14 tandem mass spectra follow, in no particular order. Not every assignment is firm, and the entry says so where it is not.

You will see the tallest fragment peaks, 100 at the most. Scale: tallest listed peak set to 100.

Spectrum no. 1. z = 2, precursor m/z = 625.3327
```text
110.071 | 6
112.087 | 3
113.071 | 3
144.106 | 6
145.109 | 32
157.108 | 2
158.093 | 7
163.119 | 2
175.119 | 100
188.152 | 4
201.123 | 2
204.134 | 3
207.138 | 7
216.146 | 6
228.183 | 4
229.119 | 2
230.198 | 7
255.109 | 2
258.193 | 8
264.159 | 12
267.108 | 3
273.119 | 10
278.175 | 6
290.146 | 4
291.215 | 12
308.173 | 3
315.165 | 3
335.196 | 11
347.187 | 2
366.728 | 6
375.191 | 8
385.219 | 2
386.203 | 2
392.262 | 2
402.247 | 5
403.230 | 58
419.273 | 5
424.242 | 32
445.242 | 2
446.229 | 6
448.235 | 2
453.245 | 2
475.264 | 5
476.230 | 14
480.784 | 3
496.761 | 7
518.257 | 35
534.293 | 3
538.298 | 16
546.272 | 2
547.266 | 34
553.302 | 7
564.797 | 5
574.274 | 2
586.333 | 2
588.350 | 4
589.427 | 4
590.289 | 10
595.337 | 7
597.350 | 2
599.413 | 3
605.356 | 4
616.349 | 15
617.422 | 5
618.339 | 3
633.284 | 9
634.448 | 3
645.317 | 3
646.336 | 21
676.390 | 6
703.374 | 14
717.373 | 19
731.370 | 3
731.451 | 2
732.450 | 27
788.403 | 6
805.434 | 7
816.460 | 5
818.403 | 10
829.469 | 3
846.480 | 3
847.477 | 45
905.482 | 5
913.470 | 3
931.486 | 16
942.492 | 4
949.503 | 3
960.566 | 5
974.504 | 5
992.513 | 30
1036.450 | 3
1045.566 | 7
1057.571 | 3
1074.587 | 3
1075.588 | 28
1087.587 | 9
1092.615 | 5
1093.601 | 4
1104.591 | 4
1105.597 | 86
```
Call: (+144.10)-YHEAWQK(+144.10) (90%)
PTMs: an iTRAQ 4-plex tag on the N-terminus and an iTRAQ 4-plex tag on K7
Chemical formula: C53[13C]6H84N14[15N]2O14
Explained intensity: 9%
Protein's organism: Mus musculus
Labelled peaks: {"110.071": "imm(H)", "145.109": "intact tag", "291.215": "y1", "308.173": "b1", "402.247": "y2-NH3", "419.273": "y2", "574.274": "b3", "605.356": "y3", "645.317": "b4", "676.390": "y4", "788.403": "y5-NH3", "805.434": "y5", "942.492": "y6"}

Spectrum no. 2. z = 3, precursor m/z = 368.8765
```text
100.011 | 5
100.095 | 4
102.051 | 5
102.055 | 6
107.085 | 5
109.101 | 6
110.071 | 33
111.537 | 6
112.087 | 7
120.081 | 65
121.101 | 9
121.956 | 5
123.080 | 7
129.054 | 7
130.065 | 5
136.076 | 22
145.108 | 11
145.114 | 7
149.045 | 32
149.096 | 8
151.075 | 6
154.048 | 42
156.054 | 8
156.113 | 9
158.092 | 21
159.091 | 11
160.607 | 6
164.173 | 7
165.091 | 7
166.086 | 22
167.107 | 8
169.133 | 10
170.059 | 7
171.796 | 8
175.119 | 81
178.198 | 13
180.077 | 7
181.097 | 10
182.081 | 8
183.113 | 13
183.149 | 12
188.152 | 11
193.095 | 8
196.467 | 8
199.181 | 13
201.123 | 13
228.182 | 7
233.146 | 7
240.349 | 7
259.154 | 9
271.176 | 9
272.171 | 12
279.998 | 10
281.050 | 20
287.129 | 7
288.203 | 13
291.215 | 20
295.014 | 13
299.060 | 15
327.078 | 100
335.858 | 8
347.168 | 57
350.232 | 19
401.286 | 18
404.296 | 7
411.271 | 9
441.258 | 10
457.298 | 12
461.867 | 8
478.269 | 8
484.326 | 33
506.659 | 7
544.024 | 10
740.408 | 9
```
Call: none found

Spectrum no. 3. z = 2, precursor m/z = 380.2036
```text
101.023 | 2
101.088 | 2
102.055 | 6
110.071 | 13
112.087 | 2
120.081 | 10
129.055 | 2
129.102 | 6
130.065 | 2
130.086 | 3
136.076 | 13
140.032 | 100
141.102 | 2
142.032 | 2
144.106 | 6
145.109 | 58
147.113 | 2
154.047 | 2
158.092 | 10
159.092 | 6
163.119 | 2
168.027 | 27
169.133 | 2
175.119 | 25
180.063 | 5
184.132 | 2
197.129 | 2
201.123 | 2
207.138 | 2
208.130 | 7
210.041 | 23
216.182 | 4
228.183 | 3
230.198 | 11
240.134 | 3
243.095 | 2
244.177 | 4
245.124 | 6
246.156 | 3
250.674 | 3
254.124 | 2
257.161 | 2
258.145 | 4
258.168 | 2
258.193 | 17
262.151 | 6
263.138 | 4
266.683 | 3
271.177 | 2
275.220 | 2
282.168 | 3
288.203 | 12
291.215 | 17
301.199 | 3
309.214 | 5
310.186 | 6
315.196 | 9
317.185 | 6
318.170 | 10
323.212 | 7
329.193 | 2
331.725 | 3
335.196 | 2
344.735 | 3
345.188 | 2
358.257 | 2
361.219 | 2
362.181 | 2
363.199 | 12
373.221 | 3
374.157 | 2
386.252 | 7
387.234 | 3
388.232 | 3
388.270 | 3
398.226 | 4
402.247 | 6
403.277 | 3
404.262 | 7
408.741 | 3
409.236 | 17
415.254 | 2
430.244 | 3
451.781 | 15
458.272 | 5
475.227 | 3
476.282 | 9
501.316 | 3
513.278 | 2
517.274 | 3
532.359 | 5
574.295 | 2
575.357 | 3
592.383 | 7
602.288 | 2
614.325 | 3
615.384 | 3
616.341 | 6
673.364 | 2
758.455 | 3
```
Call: unidentified

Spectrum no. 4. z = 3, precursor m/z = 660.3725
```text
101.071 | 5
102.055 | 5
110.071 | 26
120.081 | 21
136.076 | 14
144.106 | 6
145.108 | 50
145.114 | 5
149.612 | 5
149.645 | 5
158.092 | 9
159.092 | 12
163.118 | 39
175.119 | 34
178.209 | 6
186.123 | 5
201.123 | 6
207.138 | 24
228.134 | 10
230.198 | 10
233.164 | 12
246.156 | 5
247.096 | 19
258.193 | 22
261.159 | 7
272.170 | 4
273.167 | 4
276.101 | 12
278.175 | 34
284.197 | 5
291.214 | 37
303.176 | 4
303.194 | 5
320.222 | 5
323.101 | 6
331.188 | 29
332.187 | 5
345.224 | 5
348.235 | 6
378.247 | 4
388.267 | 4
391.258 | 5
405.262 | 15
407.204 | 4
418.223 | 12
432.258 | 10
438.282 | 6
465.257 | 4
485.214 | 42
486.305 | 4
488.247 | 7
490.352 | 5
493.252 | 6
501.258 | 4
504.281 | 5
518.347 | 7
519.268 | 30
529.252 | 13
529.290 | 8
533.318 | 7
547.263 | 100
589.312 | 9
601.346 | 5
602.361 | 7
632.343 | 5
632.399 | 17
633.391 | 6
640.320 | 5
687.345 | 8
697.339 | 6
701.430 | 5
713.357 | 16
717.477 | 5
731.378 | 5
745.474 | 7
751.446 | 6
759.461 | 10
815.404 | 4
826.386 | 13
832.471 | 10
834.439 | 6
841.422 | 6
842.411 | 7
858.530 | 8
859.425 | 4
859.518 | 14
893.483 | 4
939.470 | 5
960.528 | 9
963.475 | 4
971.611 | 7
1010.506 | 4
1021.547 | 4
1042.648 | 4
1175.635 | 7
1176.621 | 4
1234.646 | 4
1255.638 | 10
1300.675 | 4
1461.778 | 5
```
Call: unassigned

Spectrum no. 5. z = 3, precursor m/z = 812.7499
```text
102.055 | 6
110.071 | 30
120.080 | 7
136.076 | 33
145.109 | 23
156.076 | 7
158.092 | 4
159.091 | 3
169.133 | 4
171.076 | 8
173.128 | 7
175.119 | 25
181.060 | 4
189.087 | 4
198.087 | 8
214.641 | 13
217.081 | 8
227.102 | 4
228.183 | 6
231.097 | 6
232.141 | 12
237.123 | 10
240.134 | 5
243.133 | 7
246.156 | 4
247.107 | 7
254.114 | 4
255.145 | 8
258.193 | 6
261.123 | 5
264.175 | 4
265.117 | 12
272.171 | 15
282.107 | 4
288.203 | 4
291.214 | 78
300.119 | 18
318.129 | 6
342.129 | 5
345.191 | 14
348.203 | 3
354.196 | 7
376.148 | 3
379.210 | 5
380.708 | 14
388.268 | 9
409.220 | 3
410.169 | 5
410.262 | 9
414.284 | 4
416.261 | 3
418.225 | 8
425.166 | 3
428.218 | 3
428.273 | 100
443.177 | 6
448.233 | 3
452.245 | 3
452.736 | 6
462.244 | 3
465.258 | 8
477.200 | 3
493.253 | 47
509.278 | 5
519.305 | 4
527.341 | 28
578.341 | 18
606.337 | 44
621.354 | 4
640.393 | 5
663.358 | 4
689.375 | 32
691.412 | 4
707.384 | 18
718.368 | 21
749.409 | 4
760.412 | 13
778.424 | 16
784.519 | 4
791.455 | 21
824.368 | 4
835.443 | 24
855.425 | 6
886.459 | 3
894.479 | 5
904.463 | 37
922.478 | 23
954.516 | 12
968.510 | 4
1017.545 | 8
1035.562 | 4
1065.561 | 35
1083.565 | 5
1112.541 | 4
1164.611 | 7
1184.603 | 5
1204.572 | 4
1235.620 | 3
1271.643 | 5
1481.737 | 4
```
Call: no reliable match

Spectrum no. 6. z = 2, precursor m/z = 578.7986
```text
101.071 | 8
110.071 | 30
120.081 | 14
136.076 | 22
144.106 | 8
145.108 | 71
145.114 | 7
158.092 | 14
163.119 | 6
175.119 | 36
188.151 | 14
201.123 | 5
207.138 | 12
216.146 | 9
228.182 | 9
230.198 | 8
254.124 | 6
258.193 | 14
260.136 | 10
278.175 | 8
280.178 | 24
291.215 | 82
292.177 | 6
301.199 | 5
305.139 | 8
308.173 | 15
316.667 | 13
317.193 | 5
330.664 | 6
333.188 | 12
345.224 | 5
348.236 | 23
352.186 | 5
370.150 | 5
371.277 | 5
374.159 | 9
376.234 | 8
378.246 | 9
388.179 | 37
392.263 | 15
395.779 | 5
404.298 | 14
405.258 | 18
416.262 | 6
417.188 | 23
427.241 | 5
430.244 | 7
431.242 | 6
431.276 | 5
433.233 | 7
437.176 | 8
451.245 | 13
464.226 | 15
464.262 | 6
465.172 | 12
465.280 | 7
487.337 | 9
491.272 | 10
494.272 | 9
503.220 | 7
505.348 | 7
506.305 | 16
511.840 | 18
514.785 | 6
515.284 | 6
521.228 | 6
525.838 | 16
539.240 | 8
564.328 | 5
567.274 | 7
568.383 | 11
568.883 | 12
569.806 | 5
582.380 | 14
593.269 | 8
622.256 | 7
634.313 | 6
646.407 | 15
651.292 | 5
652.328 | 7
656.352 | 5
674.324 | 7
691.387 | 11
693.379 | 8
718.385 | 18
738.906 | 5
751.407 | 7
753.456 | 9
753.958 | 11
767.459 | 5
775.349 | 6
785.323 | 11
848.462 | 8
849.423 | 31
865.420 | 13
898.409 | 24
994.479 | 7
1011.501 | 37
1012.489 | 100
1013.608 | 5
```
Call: (+144.10)-YMGALSQSR (60%)
Labelled peaks: {"101.071": "imm(Q)", "136.076": "imm(Y)", "145.108": "intact tag", "158.092": "y1-NH3", "175.119": "y1", "280.178": "a1", "308.173": "b1", "567.274": "b4", "718.385": "y7", "849.423": "y8"}

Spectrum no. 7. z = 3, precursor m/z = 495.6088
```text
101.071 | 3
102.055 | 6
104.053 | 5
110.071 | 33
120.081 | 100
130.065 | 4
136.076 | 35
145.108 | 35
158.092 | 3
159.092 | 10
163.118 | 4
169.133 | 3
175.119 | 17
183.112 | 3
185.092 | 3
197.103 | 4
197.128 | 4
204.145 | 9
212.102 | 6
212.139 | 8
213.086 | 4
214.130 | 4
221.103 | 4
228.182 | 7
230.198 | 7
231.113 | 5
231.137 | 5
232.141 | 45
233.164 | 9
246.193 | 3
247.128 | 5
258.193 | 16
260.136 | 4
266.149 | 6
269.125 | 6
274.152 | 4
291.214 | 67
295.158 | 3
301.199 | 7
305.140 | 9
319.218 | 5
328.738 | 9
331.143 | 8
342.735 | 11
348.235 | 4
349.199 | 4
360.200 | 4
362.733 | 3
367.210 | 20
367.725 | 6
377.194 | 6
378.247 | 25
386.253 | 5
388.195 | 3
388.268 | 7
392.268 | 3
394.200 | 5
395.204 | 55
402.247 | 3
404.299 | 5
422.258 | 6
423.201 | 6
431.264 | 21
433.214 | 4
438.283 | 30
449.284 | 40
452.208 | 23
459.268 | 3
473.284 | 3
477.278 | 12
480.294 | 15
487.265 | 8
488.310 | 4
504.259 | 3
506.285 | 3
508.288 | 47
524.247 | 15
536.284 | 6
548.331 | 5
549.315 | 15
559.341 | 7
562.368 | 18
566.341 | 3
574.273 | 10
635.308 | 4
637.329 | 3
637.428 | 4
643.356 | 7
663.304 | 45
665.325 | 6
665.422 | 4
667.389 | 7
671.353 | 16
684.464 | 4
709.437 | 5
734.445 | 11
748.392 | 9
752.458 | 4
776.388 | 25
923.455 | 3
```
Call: (+144.10)-C(+57.02)FPNIFIASK(+144.10) (95%)
PTMs: an iTRAQ 4-plex tag on the N-terminus, carbamidomethylation on C1 and an iTRAQ 4-plex tag on K10
Chemical formula: C64[13C]6H109N15[15N]2O16S
Explained intensity: 35%
Protein's organism: Mus musculus
Labelled peaks: {"120.081": "imm(F)", "145.108": "intact tag", "291.214": "y1", "305.140": "b1", "378.247": "y2", "449.284": "y3", "452.208": "b2", "562.368": "y4", "635.308": "a4", "663.304": "b4", "709.437": "y5", "748.392": "a5", "776.388": "b5", "923.455": "b6"}
Another precursor seems to contribute: (+144.10)-SYLYFTQFK(+144.10) (3+, m/z 495.61): b2 395.204, y2 438.283, b3 508.288, y3 566.341, y4 667.389, b4 671.353

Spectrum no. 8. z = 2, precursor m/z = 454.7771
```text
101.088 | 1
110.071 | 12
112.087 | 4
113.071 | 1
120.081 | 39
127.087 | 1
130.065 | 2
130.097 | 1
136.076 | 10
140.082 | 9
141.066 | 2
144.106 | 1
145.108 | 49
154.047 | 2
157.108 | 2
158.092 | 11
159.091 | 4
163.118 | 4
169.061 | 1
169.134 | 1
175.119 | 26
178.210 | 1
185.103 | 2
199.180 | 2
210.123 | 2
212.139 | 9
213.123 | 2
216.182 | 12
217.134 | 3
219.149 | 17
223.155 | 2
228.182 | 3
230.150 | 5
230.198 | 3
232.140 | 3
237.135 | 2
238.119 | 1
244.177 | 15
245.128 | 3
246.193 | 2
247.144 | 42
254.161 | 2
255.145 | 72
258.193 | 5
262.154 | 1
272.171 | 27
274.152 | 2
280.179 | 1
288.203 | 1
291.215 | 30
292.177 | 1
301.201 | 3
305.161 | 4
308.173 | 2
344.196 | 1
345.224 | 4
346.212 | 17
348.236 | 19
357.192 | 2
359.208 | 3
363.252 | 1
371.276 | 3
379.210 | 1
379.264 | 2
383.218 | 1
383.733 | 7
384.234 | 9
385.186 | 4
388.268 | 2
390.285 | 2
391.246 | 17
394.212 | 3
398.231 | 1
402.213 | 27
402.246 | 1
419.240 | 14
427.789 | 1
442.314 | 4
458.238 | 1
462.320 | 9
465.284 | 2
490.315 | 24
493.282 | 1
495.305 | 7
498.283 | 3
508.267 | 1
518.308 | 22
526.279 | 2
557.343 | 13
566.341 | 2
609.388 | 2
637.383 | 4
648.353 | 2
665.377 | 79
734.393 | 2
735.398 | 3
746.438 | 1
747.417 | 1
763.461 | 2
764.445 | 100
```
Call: no peptide assigned

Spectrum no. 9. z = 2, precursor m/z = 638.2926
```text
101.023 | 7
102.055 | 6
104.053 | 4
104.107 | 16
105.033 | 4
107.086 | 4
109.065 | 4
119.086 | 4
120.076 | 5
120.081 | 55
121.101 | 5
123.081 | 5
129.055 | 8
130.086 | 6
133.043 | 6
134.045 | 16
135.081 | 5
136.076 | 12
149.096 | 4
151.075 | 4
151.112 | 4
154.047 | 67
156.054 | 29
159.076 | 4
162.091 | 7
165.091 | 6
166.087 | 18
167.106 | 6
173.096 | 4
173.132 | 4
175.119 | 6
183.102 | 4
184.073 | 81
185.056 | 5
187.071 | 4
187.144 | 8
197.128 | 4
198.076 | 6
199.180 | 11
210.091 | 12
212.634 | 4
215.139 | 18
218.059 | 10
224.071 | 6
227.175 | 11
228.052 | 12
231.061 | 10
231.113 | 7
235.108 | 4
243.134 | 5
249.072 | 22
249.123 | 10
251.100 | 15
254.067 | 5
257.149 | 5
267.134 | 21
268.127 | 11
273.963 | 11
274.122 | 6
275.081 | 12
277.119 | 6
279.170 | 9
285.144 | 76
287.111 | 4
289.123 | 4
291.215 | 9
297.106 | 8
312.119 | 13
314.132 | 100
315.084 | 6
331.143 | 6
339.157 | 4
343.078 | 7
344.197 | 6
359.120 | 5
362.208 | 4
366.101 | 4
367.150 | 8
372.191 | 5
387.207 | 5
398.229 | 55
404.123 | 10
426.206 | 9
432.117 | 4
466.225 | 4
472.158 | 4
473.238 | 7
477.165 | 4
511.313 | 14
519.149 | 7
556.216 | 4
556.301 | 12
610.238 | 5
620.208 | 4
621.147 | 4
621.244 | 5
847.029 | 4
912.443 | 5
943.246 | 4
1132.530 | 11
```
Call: no confident match

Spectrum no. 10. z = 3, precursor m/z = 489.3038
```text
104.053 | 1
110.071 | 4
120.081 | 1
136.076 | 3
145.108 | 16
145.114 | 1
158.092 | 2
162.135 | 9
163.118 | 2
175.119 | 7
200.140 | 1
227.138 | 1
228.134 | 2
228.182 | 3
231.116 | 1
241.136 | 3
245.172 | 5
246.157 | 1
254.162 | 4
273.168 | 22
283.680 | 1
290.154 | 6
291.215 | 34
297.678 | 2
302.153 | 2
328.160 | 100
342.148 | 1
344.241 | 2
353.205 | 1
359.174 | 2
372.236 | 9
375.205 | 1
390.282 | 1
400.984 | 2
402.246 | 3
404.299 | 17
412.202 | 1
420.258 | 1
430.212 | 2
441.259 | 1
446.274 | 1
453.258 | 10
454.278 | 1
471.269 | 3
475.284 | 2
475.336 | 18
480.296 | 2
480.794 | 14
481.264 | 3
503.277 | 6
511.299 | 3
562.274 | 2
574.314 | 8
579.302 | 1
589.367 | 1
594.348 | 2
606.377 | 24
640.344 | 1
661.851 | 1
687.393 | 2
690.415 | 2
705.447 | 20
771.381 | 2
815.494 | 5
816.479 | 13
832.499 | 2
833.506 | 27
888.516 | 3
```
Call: not identified

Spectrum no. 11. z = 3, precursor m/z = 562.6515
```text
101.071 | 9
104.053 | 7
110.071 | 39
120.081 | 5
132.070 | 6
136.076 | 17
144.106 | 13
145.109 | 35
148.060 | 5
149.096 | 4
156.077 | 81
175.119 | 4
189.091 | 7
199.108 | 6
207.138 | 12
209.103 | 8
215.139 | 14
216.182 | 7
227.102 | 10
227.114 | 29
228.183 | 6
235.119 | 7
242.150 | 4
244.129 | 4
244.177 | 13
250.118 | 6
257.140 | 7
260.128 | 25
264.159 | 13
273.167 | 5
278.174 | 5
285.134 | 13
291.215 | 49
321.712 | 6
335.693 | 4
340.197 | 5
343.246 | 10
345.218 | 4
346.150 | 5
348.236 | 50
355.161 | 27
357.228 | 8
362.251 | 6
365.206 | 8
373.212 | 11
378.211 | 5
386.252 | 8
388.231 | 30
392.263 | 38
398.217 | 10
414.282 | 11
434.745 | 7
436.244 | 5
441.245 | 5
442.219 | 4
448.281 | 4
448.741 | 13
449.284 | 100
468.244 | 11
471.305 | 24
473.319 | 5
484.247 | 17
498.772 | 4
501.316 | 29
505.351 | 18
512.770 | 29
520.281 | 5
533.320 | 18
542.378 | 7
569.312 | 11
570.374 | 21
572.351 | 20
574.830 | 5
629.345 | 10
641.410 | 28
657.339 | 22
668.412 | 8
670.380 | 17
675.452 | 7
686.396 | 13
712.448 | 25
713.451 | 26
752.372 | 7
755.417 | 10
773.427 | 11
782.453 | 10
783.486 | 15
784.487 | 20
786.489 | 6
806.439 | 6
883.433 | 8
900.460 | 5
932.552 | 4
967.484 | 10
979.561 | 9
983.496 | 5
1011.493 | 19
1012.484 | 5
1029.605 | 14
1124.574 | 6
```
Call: unknown

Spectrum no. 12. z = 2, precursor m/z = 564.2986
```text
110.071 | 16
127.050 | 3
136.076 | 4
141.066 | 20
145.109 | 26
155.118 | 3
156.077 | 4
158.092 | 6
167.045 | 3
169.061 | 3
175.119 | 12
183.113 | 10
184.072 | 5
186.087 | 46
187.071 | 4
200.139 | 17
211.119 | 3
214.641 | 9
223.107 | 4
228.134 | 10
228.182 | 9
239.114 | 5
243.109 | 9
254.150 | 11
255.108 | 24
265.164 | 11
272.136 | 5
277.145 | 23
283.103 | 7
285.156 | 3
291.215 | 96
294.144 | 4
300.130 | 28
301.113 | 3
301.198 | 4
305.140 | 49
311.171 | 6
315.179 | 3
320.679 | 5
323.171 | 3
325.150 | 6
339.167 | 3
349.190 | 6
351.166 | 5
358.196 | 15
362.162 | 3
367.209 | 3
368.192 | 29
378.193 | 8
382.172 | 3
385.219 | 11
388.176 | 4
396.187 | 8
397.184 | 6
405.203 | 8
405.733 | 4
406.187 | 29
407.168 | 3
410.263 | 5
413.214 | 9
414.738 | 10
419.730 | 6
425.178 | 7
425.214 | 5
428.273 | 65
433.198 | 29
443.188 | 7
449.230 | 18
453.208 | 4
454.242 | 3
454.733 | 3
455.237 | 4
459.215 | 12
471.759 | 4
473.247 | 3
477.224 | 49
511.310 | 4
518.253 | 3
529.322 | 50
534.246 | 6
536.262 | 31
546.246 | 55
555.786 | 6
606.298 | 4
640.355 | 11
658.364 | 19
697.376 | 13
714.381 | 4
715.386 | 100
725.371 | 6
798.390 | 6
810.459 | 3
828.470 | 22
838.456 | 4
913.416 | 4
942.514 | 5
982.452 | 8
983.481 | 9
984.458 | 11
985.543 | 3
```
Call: unassigned

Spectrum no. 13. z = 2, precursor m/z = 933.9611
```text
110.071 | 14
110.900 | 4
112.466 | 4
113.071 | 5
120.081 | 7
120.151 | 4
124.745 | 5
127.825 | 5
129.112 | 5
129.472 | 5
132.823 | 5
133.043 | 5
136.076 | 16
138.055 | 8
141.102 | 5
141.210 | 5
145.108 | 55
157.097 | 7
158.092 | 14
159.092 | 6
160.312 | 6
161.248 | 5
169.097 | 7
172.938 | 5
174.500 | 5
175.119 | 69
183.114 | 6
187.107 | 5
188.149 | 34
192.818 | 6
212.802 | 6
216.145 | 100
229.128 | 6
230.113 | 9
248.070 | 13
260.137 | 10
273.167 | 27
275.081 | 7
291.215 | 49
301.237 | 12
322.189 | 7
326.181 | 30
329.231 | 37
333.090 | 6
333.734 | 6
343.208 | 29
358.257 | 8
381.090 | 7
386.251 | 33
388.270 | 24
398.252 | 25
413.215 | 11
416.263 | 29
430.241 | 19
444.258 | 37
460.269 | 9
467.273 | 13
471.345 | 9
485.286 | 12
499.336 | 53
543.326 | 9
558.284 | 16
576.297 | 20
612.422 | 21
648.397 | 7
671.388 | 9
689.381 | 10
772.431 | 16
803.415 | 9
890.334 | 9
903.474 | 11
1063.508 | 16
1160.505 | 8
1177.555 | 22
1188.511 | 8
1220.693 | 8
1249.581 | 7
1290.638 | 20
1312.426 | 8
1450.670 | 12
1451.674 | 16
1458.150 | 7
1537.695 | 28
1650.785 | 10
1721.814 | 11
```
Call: none found

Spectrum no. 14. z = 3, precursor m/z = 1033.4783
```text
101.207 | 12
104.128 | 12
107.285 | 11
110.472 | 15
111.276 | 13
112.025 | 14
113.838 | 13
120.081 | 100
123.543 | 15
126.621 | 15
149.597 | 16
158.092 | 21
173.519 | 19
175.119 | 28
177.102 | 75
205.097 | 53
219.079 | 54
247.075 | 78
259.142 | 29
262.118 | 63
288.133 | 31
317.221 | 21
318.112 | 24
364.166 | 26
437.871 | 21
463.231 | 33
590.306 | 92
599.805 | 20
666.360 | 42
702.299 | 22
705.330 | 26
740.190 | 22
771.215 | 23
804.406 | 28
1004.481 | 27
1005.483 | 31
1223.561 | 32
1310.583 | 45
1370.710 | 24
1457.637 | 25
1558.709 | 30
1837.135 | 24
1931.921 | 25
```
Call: unassigned

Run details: Sample organism: Mus musculus. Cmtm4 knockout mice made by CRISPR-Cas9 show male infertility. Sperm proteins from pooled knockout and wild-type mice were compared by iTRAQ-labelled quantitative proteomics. Experimental condition: material: sperm; itraq mix: Cmtm4 knockout and wild type. Cleavage enzyme: trypsin. The instrument was Q Exactive.